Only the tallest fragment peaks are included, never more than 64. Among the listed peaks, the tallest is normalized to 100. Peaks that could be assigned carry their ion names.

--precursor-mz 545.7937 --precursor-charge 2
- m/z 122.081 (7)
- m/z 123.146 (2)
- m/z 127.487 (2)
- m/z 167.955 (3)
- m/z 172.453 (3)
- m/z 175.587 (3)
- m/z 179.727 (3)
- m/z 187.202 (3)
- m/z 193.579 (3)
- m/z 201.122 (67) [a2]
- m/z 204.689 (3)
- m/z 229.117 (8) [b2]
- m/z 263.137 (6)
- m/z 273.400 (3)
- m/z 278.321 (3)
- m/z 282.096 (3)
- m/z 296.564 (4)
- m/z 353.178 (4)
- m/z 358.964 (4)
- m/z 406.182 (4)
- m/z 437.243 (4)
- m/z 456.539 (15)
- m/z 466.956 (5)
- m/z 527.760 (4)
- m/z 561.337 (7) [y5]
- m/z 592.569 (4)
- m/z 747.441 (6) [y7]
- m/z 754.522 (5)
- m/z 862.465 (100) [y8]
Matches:
  DIDSVMGLLK - 0.80
Measured neutral mass: 1089.573 Da

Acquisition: This one is from Arabidopsis thaliana. Recorded for this sample: strain: Col-0; extract: anti-YFP co-immunoprecipitate. Digested with trypsin. MS used: Q Exactive. These are deconvoluted peaks, so an ion of higher charge, the precursor included, can appear at its 1+ m/z.